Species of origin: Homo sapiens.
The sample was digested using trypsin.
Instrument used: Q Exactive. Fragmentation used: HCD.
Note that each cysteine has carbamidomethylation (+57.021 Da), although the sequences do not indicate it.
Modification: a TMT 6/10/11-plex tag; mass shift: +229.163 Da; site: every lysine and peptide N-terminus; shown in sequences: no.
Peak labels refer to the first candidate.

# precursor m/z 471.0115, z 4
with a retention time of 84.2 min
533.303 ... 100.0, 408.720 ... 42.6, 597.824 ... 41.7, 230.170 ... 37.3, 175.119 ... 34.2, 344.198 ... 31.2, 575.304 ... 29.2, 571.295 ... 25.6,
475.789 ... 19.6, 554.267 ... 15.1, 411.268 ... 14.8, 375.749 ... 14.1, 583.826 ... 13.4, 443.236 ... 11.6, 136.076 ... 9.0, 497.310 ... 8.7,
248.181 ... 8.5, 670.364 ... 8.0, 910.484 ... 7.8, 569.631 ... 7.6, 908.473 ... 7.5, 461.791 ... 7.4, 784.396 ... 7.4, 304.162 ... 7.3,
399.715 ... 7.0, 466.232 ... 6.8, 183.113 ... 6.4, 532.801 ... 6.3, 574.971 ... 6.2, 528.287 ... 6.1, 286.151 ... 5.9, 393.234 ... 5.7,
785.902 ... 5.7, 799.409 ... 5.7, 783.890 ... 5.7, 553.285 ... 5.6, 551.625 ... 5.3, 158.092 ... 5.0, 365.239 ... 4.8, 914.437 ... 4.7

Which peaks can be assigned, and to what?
{"y1": 175.119, "y2": 304.162, "y5++": 344.198, "y6++": 408.720, "y7++": 466.232, "b1": 393.234, "b2++": 375.749, "b3++": 411.268, "b4++": 475.789, "b5++": 533.303, "b6++": 597.824, "y1-NH3": 158.092, "y2-H2O": 286.151, "y3-NH3": 443.236, "y4-NH3": 571.295, "y5-NH3": 670.364, "y6-NH3": 799.409, "y6-H2O++": 399.715, "y7-NH3": 914.437, "a1": 365.239, "imm Y": 136.076, "whole tag": 230.170}

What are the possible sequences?
YKAEDEVQRER
Est. probability: 99%
Other contenders: -